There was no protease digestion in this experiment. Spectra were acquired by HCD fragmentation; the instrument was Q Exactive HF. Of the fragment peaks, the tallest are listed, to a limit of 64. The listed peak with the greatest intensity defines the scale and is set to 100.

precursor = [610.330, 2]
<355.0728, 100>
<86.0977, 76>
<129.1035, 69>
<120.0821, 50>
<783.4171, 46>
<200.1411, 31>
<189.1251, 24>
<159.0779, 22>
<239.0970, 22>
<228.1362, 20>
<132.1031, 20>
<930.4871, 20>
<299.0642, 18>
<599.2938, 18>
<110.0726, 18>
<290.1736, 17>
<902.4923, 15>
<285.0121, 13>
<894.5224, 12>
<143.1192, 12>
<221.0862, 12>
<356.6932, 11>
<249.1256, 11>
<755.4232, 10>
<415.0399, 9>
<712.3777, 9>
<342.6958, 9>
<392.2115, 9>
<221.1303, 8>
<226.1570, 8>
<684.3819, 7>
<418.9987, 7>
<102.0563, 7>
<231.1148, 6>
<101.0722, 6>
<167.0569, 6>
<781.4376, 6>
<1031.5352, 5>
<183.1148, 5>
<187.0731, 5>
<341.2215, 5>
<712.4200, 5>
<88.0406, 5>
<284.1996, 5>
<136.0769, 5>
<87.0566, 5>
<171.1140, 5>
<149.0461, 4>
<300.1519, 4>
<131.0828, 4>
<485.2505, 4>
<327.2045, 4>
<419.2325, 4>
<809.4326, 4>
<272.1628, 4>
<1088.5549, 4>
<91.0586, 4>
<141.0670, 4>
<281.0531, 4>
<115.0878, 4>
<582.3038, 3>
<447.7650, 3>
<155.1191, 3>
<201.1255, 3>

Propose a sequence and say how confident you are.
REAQNLAFTGL [almost certain, 99%]

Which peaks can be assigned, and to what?
86.0977 -> imm(L/I), 120.0821 -> imm(F), 783.4171 -> b7, 189.1251 -> y2, 132.1031 -> y1, 930.4871 -> b8, 599.2938 -> b5, 290.1736 -> y3, 902.4923 -> a8, 356.6932 -> b6^2, 755.4232 -> a7, 712.3777 -> b6, 392.2115 -> b7^2, 684.3819 -> a6, 102.0563 -> imm(E), 101.0722 -> imm(Q), 1031.5352 -> b9, 87.0566 -> imm(N), 171.1140 -> y2-H2O, 300.1519 -> b5^2, 485.2505 -> b4, 419.2325 -> y4-H2O, 272.1628 -> y3-H2O, 1088.5549 -> b10

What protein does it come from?
ATR-interacting protein (ATRIP, Q8WXE1), residues 376 to 386.

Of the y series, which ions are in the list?
y1, y2 and y3.